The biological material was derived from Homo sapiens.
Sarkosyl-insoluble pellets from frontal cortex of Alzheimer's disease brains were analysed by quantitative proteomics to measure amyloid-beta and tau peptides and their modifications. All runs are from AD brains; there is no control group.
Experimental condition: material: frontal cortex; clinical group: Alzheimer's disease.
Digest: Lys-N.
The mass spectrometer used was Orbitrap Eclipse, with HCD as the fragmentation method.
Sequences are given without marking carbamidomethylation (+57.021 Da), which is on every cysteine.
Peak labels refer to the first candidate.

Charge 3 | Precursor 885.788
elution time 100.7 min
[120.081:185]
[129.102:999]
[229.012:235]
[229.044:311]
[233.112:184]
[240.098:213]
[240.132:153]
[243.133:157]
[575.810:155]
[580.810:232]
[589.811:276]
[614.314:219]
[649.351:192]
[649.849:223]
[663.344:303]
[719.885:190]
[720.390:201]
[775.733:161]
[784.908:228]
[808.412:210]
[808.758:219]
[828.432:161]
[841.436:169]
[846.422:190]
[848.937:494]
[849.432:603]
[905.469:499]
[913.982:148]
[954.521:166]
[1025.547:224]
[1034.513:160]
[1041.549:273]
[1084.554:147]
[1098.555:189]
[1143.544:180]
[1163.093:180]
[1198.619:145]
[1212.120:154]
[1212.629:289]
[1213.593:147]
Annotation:
233.112,y2 +VD
846.422,y7
841.436,b7
954.521,b8 +L
1041.549,b9 +S
589.811,b10 2+ +H
663.344,b11 2+ +F
719.885,b12 2+ +L
905.469,b15 2+ +EEI
1212.120,b20 2+
240.132,b2-H2O
580.810,b10-H2O 2+
120.081,imm(F)
720.390,b12 2+ isotope
1212.629,b20 2+ isotope
Candidate: KELINNELSHFLEEIKEQEVVD
Confidence: very likely, 90%
Runners-up: none in contention
Modifications: none; Formula: C117H187N29O41; Theoretical neutral mass: 2654.3439 Da; Matched intensity: 35%; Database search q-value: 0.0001; Precursor neutral mass: 2654.342 Da; Residues the ladder does not order: K1-E7, E13-I15, K16-V20, V21-D22